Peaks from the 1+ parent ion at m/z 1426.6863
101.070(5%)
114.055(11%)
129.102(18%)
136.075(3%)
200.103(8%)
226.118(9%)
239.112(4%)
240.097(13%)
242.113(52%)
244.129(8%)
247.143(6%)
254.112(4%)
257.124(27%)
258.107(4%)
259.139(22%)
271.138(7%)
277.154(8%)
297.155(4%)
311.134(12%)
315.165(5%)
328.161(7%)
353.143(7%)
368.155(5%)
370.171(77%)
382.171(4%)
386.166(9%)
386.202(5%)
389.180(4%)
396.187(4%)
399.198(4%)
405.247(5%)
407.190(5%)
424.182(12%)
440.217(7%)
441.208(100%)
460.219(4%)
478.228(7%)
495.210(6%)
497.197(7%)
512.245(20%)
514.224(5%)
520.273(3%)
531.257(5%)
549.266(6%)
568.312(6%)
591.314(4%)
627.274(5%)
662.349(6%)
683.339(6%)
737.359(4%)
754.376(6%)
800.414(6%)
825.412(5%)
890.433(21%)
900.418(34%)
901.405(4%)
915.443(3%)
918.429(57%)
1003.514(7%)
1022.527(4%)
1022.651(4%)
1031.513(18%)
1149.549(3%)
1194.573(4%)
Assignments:
| m/z | ion |
|---|---|
| 800.414 | y6 |
| 915.443 | y7 +D |
| 114.055 | b1 +(+42.01)-A |
| 242.113 | b2 +Q |
| 370.171 | b3 +Q |
| 441.208 | b4 +A |
| 512.245 | b5 +A |
| 627.274 | b6 +D |
| 918.429 | b8 +KY |
| 1031.513 | b9 +L |
| 1194.573 | b10 +Y |
| 737.359 | b7-H2O |
| 900.418 | b8-H2O |
| 901.405 | b8-NH3 |
| 890.433 | a8 |
| 1003.514 | a9 |
| 200.103 | internal-QA |
| 244.129 | internal-DK |
| 257.124 | internal-QQ |
| 258.107 | internal-AAD |
| 271.138 | internal-QAA |
| 277.154 | internal-YL |
| 315.165 | internal-ADK |
| 328.161 | internal-QQA |
| 386.166 | internal-QAAD |
| 386.202 | internal-AADK |
| 399.198 | internal-QQAA |
| 405.247 | internal-KYL |
| 407.190 | internal-DKY |
| 440.217 | internal-YLY |
| 478.228 | internal-ADKY |
| 520.273 | internal-DKYL |
| 568.312 | internal-KYLY |
| 101.070 | immonium Q |
| 136.075 | immonium Y |
Sequence: (+42.01)-AQQAADKYLYVD - 99%
Formula: C64H95N15O22
Theoretical neutral mass: 1425.6776 Da
Backbone bonds with an ion: 9 of 11
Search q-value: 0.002
Neutral mass: 1425.679 Da
Stretches of unproven order: K7-Y8, V11-D12

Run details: Sample details: organism: Homo sapiens infected with Mycobacterium bovis BCG; strain: THP-1; material: macrophage-like cells (PMA-differentiated); treatment: infection with BCG-GFP; extract: HLA class I-bound peptides (W6/32 immunoprecipitation); fraction: pooled even HPLC fractions. Undigested sample; no protease applied. MS used: Orbitrap Fusion Lumos.